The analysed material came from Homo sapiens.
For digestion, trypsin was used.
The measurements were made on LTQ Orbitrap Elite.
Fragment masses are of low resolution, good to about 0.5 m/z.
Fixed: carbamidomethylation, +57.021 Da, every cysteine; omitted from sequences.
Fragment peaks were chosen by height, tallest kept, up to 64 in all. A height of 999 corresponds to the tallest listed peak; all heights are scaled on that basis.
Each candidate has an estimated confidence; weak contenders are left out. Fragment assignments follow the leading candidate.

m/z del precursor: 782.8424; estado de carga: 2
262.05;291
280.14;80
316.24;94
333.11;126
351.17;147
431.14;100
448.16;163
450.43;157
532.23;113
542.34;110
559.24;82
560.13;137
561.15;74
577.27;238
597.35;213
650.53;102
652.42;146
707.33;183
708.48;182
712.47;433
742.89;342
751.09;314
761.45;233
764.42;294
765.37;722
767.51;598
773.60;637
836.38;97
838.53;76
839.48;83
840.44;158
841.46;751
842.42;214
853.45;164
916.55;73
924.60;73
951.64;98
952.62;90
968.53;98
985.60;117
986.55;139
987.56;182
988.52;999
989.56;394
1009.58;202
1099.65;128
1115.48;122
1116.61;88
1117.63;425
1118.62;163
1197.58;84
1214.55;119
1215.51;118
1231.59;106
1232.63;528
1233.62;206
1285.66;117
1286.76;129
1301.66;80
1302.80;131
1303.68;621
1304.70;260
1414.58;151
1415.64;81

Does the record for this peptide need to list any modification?
Modified: yes (oxidation on M9 and a SILAC label on K13).

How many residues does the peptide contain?
13 residues.

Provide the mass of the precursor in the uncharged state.
It comes to 1563.670 Da, via (m/z − 1.00728) × 2.

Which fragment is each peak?
y2	280.14
y3	351.17
y4	450.43
y5	597.35
y6	712.47
y7	841.46
y8	988.52
y9	1117.63
y10	1232.63
y11	1303.68
y11²⁺	652.42
b3	333.11
b4	448.16
b5	577.27
b7	853.45
b8	968.53
b9	1115.48
b10	1214.55
b12	1414.58
b3-NH3	316.24
b4-NH3	431.14
b6-NH3	707.33
b7-NH3	836.38
b10-NH3	1197.58
b5-H2O or y9²⁺	559.24
b11 or y11-H2O	1285.66
precursor-H2O²⁺	773.60
y7+i	842.42
y8+i	989.56
b9+i	1116.61
y9+i	1118.62
y10+i	1233.62
y11+i	1304.70
b12+i	1415.64

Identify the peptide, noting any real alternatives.
FNADEFEDM[Oxidation]VAEK[Label:2H(4)]
Confidence: 99%
Could also be: none close

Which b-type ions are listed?
b3, b4, b5, b7, b8, b9, b10 and b12.

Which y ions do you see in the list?
y2, y3, y4, y5, y6, y7, y8, y9, y10 and y11.

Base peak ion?
mz=988.52; ion=y8; description=the last 8 residues (FEDMVAEK), charge 1+